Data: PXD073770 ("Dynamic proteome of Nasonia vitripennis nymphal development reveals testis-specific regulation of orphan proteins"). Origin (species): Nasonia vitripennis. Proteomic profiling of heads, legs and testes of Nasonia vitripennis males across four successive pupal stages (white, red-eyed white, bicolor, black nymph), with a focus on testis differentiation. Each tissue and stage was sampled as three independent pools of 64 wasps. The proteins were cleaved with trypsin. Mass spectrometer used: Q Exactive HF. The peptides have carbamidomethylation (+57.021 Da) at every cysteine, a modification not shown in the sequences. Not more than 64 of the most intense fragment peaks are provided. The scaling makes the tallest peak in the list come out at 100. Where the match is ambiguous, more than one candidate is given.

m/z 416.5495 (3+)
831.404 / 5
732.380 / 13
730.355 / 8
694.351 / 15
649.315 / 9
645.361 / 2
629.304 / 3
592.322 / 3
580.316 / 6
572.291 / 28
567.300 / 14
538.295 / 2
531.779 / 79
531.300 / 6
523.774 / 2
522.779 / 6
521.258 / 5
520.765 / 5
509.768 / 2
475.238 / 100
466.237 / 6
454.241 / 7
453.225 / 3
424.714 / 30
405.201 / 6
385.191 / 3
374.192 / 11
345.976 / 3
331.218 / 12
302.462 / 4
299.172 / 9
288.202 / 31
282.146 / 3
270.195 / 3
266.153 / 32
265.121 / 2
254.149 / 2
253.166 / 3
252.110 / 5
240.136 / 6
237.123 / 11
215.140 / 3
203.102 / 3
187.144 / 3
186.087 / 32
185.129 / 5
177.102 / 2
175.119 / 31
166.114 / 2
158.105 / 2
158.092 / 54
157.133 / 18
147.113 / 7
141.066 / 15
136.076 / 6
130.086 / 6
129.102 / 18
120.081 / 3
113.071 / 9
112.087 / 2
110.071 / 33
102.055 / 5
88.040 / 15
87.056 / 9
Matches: {"NAITTTDAERR": 0.99}
Mods: none
Formula: C49H86N18O20
Error: +0.1 ppm
Bond coverage: 8 of 10
Taxon: Nasonia vitripennis
Precursor neutral mass: 1246.627 Da
Ions assigned: 175.12 y1, 331.22 y2, 166.11 y2++, 531.30 y4, 266.15 y4++, 374.19 y6++, 424.71 y7++, 475.24 y8++, 531.78 y9++, 567.30 y10++, 186.09 b2, 299.17 b3, 629.30 y5-NH3, 730.36 y6-NH3, 831.40 y7-NH3, 466.24 y8-H2O++, 522.78 y9-H2O++, 282.15 b3-NH3, 87.06 a1, 158.09 a2, 157.13 AI-CO internal, 185.13 AI internal, 187.14 IT-CO internal, 203.10 TT internal, 215.14 IT internal, 88.04 imm(D), 102.06 imm(E), 112.09 imm(R-NH3)